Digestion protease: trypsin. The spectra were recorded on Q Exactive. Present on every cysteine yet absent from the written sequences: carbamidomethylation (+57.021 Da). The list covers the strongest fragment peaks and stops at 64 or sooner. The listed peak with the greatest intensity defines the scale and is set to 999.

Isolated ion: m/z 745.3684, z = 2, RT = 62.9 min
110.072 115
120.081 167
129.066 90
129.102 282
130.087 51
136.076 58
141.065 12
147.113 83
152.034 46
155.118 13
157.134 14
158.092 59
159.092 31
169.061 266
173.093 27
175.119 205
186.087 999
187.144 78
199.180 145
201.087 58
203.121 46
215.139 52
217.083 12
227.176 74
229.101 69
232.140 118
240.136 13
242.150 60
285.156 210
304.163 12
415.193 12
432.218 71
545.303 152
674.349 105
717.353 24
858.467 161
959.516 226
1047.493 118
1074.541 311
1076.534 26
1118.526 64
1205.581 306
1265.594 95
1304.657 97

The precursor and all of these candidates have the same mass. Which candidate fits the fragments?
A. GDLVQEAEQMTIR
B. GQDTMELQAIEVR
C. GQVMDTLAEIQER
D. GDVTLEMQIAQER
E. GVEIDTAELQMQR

The answer is C. The counts of b and y ions that match are 1 for A, 3 for B, 12 for C, 3 for D and 1 for E.

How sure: 0.99
Peaks accounted for: 158.092 [a_2+]; 169.061 [b_2-NH3+]; 173.093 [internal AE-CO]; 175.119 [y_1+]; 186.087 [b_2+]; 187.144 [internal TL-CO]; 201.087 [internal AE]; 215.139 [internal TL]; 217.083 [internal DT]; 242.150 [internal IQ]; 285.156 [b_3+]; 304.163 [y_2+]; 415.193 [y_3-NH3+]; 432.218 [y_3+]; 545.303 [y_4+]; 674.349 [y_5+]; 858.467 [y_7+]; 959.516 [y_8+]; 1074.541 [y_9+]; 1205.581 [y_10+]; 1304.657 [y_11+]